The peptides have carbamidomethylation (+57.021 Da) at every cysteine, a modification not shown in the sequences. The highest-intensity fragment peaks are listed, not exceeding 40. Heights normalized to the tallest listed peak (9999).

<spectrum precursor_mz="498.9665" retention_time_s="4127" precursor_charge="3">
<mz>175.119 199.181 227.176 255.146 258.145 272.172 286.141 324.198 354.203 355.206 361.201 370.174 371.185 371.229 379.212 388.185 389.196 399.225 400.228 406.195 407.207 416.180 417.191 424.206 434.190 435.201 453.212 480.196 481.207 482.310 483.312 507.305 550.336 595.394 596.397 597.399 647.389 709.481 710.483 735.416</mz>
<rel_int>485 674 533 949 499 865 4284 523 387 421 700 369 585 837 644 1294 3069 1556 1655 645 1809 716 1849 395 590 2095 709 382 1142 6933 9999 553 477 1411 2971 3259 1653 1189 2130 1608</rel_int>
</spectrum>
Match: GRPPVIDLPYVLR, very likely
Modified residues: none; Intensity explained: 8%; Cleavages seen: 5 of 12; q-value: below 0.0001; Source protein: Chromatin structure-remodeling complex subunit RSC1 (RSC1, P53236); Position in protein: 228-240; Precursor neutral mass: 1493.878 Da; Order not shown by the fragments: G1-V5, I6-D7, Y10-L12
Assigned peaks: 175.119 = y1+, 324.198 = y5++, 507.305 = b5+, 550.336 = y4+, 647.389 = y5+, 735.416 = b7+

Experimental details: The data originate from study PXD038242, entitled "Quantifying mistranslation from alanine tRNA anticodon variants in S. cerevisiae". Sample origin: Saccharomyces cerevisiae. Sample conditions: material: cells; medium: medium lacking leucine and uracil. Enzyme used for proteolysis: trypsin. Note that the data were acquired on Orbitrap Eclipse with HCD fragmentation.